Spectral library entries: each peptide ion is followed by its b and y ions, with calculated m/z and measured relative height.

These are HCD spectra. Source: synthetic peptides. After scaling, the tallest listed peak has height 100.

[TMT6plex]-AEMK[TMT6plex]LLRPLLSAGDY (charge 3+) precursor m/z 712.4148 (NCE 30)
182.081	100	y1
297.108	53	y2
301.207	13	b1
354.130	13	y3
425.167	7	y4
430.250	20	b2
459.778	20	b4²⁺
512.199	7	y5
516.320	13	b5²⁺
572.862	20	b6²⁺
650.912	27	b7²⁺
812.523	13	b10²⁺
853.497	7	y13²⁺
856.039	13	b11²⁺
891.557	13	b12²⁺
920.068	20	b13²⁺
977.582	40	b14²⁺

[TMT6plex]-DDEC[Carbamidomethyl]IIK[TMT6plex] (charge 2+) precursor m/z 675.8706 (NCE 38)
345.197	43	b1
376.276	100	y1
460.224	82	b2
489.360	56	y2
589.267	33	b3
602.444	17	y3
749.297	57	b4
762.474	21	y4
862.381	52	b5
891.517	29	y5
975.465	37	b6
1006.544	16	y6

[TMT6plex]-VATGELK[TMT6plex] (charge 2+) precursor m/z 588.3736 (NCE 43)
329.239	72	b1
376.276	100	y1
400.276	50	b2
489.360	50	y2
501.323	23	b3
558.345	14	b4
675.424	18	y4
687.387	46	b5
776.472	26	y5
800.472	13	b6
847.509	44	y6

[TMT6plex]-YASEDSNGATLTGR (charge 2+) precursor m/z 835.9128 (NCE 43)
175.119	58	y1
232.140	18	y2
333.188	16	y3
393.234	77	b1
464.271	46	b2
551.303	22	b3
675.378	18	y7
680.345	34	b4
795.372	66	b5
876.453	100	y9
882.404	27	b6
991.480	12	y10
1053.469	15	b8
1124.506	10	b9
1207.555	22	y12
1278.592	23	y13

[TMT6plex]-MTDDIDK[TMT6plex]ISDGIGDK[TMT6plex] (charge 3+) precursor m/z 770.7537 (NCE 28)
361.211	9	b1
376.276	37	y1
462.258	2	b2
491.303	2	y2
548.324	10	y3
577.285	16	b3
639.344	13	b7²⁺
661.408	2	y4
692.312	16	b4
695.919	67	y9²⁺
718.430	55	y5
739.402	10	b9²⁺
753.432	4	y10²⁺
796.916	100	b10²⁺
805.396	2	b5
809.974	23	y11²⁺
825.426	5	b11²⁺
833.457	4	y6
867.488	15	y12²⁺
881.969	6	b12²⁺
910.479	2	b13²⁺
920.423	19	b6
925.001	2	y13²⁺
967.993	19	b14²⁺
975.525	6	y14²⁺
1033.573	2	y8

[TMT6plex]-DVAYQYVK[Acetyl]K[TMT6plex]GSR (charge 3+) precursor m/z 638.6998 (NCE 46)
175.119	27	y1
262.151	4	y2
319.172	11	y3
345.197	96	b1
444.266	61	b2
473.306	2	y6²⁺
515.303	100	b3
676.430	3	y4
678.366	37	b4
806.425	26	b5
846.536	6	y5
945.604	3	y6
969.488	6	b6
1068.556	4	b7
1108.668	4	y7
1236.726	4	y8

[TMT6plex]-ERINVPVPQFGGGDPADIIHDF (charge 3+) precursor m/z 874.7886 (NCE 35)
258.161	2	b2²⁺
281.113	3	y2
359.213	2	b1
371.724	9	b4²⁺
418.172	74	y3
421.258	11	b5²⁺
464.232	2	y8²⁺
469.785	49	b6²⁺
515.314	3	b2
519.319	58	b7²⁺
531.256	11	y4
567.845	12	b8²⁺
628.398	2	b3
631.875	46	b9²⁺
644.340	6	y5
705.409	14	b10²⁺
733.919	9	b11²⁺
742.441	6	b4
759.367	3	y6
790.941	5	b13²⁺
793.368	3	y15²⁺
841.509	19	b5
848.454	100	b14²⁺
896.981	2	b15²⁺
927.457	22	y8
932.499	5	b16²⁺
938.562	4	b6
990.013	84	b17²⁺
1037.630	57	b7
1046.555	15	b18²⁺
1103.097	6	b19²⁺
1156.527	2	y11
1213.548	6	y12
1262.742	5	b9
1360.617	6	y13
1409.810	2	b10
1585.728	3	y15
1695.902	3	b14